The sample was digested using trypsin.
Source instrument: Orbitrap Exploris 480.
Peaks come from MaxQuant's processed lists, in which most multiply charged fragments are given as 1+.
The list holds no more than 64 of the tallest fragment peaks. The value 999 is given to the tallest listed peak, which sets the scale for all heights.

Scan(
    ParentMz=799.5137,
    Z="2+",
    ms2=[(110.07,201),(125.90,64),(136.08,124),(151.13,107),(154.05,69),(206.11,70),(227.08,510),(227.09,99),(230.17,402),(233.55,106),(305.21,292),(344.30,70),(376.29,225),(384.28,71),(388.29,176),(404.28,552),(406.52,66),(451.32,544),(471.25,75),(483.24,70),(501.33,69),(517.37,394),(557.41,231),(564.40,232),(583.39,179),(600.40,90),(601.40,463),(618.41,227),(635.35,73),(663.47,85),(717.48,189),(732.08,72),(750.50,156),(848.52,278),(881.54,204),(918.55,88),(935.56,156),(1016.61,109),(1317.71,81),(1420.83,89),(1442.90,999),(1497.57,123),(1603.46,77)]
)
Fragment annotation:
| m/z | ion |
|---|---|
| 451.32 | y1 |
| 564.40 | y2 |
| 663.47 | y3 |
| 750.50 | y4 |
| 881.54 | y5 |
| 404.28 | b1 |
| 517.37 | b2 |
| 618.41 | b3 |
| 717.48 | b4 |
| 848.52 | b5 |
| 935.56 | b6 |
| 600.40 | b3-H2O |
| 1016.61 | b7-H2O |
| 376.29 | a1 |
| 305.21 | tag ion |
Sequence: (+304.21)-VLTVMSVLK(+304.21) - 0.99
Molecular formula: C61[13C]14H134N12[15N]4O18S
Mass error: -0.3 ppm
Matched intensity: 44%
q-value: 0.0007
Stretches of unproven order: none